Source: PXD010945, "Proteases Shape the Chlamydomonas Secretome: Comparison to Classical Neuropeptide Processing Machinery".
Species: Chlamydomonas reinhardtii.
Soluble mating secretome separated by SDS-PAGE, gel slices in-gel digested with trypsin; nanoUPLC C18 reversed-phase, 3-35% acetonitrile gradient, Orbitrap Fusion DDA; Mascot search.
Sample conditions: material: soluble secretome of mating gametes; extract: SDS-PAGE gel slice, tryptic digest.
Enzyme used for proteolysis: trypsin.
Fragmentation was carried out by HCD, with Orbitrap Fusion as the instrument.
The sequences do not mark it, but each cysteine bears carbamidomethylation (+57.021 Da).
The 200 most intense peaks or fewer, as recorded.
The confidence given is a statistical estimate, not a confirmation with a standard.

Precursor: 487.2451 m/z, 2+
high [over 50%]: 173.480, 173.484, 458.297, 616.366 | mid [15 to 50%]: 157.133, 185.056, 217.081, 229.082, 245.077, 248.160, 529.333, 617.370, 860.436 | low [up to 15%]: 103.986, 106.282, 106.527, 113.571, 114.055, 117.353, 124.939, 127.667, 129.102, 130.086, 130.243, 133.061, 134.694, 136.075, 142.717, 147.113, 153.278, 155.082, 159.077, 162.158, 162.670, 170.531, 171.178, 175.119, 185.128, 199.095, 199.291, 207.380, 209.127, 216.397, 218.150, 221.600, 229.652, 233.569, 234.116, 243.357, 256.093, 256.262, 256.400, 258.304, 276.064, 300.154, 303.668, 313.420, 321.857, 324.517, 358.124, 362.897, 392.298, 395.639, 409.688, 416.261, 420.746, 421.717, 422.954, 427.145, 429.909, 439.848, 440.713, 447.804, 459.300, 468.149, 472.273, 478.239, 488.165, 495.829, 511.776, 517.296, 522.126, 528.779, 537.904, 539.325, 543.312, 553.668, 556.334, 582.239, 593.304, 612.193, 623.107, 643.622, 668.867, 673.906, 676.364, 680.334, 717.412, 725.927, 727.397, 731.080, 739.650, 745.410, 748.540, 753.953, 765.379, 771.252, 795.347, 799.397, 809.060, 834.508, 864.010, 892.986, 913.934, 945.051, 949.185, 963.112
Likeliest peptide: [Acetyl]-ADESAPLTK, probability 99%
Modifications: acetylation on the N-terminus
Mass error: -0.8 ppm
Share of listed intensity explained: 33%
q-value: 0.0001
Species: Chlamydomonas reinhardtii
Order taken from the database: P6-L7
Peak assignments:
616.37 y6
458.30 y4
617.37 y6 M+1
529.33 y5
229.08 b2
248.16 y2
860.44 y8
427.15 b4-H2O
745.41 y7
727.40 y7-H2O
421.72 y8-H2O 2+
130.09 y1-NH3
459.30 y4 M+1
478.24 precursor-H2O 2+
114.06 b1
229.65 y4 2+
147.11 y1
358.12 b3
129.10 y1-H2O